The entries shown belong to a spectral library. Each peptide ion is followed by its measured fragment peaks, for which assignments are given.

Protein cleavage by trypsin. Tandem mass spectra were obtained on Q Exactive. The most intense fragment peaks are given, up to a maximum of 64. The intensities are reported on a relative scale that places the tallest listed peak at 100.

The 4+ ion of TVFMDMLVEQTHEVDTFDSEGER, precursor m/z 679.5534
101.071   9% Q immonium / 102.055   6% E immonium / 103.055   3% / 104.053   3% M immonium / 110.072   6% H immonium
120.081   100% F immonium / 129.102   14% / 136.076   3% / 157.096   6% / 173.129   72% a2
175.119   18% y1 / 185.165   36% int(LV-CO) / 187.144   3% / 201.123   31% b2 / 203.118   13%
213.160   45% int(LV) / 217.082   3% int(DT) / 221.129   3% / 226.118   3% / 233.129   3%
247.075   6% int(MD) / 251.121   15% int(FM-CO) / 261.124   7% / 263.103   3% int(FD) / 279.117   5% int(FM)
289.162   28% / 312.229   3% / 348.192   9% b3 / 360.157   3% int(DML) / 361.183   34% y3
394.142   20% int(FMD) / 472.218   3% y4-H2O / 490.226   16% y4 / 576.279   14% / 577.257   45% y5
594.261   5% b5 / 625.258   3% / 632.294   3% / 674.278   5% y6-H2O / 677.317   8%
692.284   53% y6 / 707.289   2% b6-H2O / 724.328   7% / 733.858   12% / 757.389   2%
815.392   14% / 821.340   3% y7-H2O / 839.350   16% y7 / 863.916   88% / 864.612   3%
872.361   3% / 880.872   3% y15-H2O++ / 889.878   6% y15++ / 913.450   27% / 922.390   3% y8-H2O
938.426   3% / 939.422   8% / 940.408   14% y8 / 941.397   3% / 970.500   3%
1015.585   3% / 1055.435   7% y9 / 1110.461   3% / 1438.672   10%
Reliability: 99%

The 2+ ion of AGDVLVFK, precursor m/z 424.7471
101.071   41% a2 / 104.053   3% / 115.087   8% / 120.081   23% F immonium / 129.066   62% b2
129.102   30% y1-H2O / 130.086   18% y1-NH3 / 143.081   3% / 147.113   43% y1 / 159.113   7%
171.114   6% / 172.109   8% / 175.119   9% / 183.114   2% / 185.164   15% int(VL-CO)
187.107   22% int(DV-CO) / 200.139   3% / 213.159   30% int(VL) / 215.102   20% int(DV) / 217.135   2%
219.150   10% int(VF-CO) / 244.093   52% b3 / 244.124   3% / 247.144   4% int(VF) / 272.124   30% int(GDV)
272.172   7% / 276.170   12% y2-H2O / 283.165   2% / 286.141   6% / 294.181   100% y2
310.177   3% / 312.229   7% int(VLV) / 315.167   14% a4 / 315.203   2% / 326.170   2%
328.186   38% int(DVL) / 343.160   7% b4 / 357.214   7% / 367.197   2% / 385.208   36% int(GDVL)
392.249   2% / 393.249   44% y3 / 416.262   10% / 427.254   11% int(DVLV) / 439.255   2%
449.760   2% / 456.289   5% / 461.243   2% / 484.276   14% / 506.334   42% y4
514.278   3% / 516.239   3% / 563.331   16% / 570.826   2% / 571.321   2%
592.288   2% / 593.289   3% / 605.401   24% y5 / 621.397   4% / 678.356   9%
705.362   2% / 720.430   26% y6 / 735.374   17% / 777.450   49% y7
Reliability: 99%

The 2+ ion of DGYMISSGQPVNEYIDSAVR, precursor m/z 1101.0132
136.076   24% Y immonium / 175.119   5% y1 / 186.996   5% / 193.097   5% / 336.119   58% b3
432.256   17% y4 / 467.159   20% b4 / 547.286   5% y5 / 823.435   6% y7 / 1066.513   18% y9
1262.641   100% y11 / 1447.712   18% y13 / 1534.739   18% y14 / 1621.781   49% y15 / 1734.830   6%
Reliability: 99%

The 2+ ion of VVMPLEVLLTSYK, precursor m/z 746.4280
101.071   3% / 104.053   32% M immonium / 110.072   12% / 115.087   3% / 120.081   13%
129.102   28% y1-H2O / 136.076   11% Y immonium / 143.082   2% / 147.113   12% y1 / 155.081   4%
157.097   9% / 171.149   92% a2 / 173.130   3% / 175.119   11% / 183.149   37% int(PL-CO)
197.130   3% int(LT-H2O) / 198.087   2% / 199.144   100% b2 / 211.144   22% int(PL) / 215.141   3% int(LT)
234.146   3% / 243.134   4% int(LE) / 262.151   3% / 285.164   4% / 310.177   8% y2
330.181   2% b3 / 340.187   25% int(PLE) / 342.193   10% / 361.220   3% / 397.206   14% y3
439.256   20% int(PLEV) / 455.285   3% int(LEVL) / 460.289   9% / 471.229   3% int(MPLE) / 498.257   21% y4
501.303   8% / 524.345   2% / 547.737   2% / 552.340   17% int(PLEVL) / 570.291   4%
581.841   24% y10++ / 589.331   12% / 611.343   23% y5 / 647.365   8% y11++ / 660.371   16%
661.366   3% / 665.428   6% int(PLEVLL) / 683.395   3% / 724.423   23% y6 / 773.452   3%
818.362   3% / 819.331   3% / 823.493   22% y7 / 885.475   3% / 934.519   4% y8-H2O
952.539   39% y8 / 1065.622   26% y9 / 1162.674   64% y10 / 1293.710   11% y11 / 1295.719   8%
Reliability: 99%